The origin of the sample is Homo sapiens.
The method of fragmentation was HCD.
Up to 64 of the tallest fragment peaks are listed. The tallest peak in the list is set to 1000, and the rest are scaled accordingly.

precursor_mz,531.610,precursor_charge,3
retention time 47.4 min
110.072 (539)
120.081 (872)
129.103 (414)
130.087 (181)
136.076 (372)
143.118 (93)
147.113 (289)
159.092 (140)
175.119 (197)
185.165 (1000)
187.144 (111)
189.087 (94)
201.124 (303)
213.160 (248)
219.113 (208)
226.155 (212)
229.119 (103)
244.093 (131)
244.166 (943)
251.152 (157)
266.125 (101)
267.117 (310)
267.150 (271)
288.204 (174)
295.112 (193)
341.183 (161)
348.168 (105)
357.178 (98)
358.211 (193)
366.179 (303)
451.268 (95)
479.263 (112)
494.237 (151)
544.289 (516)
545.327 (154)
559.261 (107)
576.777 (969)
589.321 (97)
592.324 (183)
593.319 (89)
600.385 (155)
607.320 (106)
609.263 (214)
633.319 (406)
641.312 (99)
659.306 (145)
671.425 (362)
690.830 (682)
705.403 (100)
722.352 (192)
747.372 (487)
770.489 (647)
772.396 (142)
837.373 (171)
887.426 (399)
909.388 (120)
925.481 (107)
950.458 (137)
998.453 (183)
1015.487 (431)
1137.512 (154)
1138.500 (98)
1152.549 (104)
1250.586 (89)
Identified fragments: immonium H at 110.072, y1-H2O at 129.103, y1-NH3 at 130.087, y1 at 147.113, immonium W at 159.092, a2 at 185.165, internal LD-CO at 201.124, b2 at 213.160, y2-H2O at 226.155, internal LD at 229.119, internal QD at 244.093, y2 at 244.166, internal IH at 251.152, internal HQ at 266.125, y3-NH3 at 341.183, internal QDL at 357.178, y3 at 358.211, internal DIH at 366.179, internal LDIH at 479.263, internal DIHQ at 494.237, y4 at 544.289, y9^2+ at 576.777, y10^2+ at 633.319, y11^2+ at 690.830, y12^2+ at 747.372, y6 at 772.396, y7 at 887.426, y8-NH3 at 998.453, y8 at 1015.487, y9 at 1152.549
Putative IDs:
1. VLDIHQDLDWNPK [near certain]
Chemical formula: C72H109N19O22
Cleavages seen: 11 of 12
Protein match: Ubiquitin carboxyl-terminal hydrolase 47 (USP47, Q96K76)
Stretches of unproven order: L8-D9